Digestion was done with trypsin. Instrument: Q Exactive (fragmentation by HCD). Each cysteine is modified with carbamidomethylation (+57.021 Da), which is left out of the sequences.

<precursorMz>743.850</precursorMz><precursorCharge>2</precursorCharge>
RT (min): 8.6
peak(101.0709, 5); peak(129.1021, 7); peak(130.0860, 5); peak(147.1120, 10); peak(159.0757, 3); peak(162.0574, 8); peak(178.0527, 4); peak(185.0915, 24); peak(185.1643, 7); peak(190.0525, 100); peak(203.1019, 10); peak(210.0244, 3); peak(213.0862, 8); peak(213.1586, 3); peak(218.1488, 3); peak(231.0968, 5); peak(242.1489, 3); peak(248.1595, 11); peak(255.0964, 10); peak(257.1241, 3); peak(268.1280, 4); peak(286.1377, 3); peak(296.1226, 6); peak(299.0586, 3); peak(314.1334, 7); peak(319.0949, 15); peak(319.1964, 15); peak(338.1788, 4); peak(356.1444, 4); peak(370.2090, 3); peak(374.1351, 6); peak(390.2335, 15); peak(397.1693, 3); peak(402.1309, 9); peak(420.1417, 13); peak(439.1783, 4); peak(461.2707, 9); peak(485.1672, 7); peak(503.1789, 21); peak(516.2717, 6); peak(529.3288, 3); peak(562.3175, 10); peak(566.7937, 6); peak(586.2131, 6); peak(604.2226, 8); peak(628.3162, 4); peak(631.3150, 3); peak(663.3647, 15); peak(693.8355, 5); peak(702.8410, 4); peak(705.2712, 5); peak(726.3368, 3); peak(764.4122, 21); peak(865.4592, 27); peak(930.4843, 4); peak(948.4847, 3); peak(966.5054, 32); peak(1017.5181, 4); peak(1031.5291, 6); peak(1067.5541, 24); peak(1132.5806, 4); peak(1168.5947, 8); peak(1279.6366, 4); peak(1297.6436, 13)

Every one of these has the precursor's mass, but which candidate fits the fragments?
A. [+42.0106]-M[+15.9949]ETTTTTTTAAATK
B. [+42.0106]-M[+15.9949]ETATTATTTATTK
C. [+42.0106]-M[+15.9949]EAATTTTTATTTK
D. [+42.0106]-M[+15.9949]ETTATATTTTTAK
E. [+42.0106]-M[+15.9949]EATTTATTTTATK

[+42.0106]-M[+15.9949]ETTTTTTTAAATK, option A.

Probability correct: 0.99
What each peak is: 129.1021 is y1-H2O | 130.0860 is y1-NH3 | 147.1120 is y1 | 162.0574 is a1 | 185.0915 is int. TT-H2O | 190.0525 is b1 | 203.1019 is int. TT | 213.0862 is int. ET-H2O | 231.0968 is int. ET | 248.1595 is y2 | 255.0964 is b2-CH4SO | 319.0949 is b2 | 319.1964 is y3 | 356.1444 is b3-CH4SO | 390.2335 is y4 | 402.1309 is b3-H2O | 420.1417 is b3 | 461.2707 is y5 | 503.1789 is b4-H2O | 562.3175 is y6 | 604.2226 is b5-H2O | 663.3647 is y7 | 705.2712 is b6-H2O | 764.4122 is y8 | 865.4592 is y9 | 966.5054 is y10 | 1067.5541 is y11 | 1168.5947 is y12 | 1279.6366 is y13-H2O | 1297.6436 is y13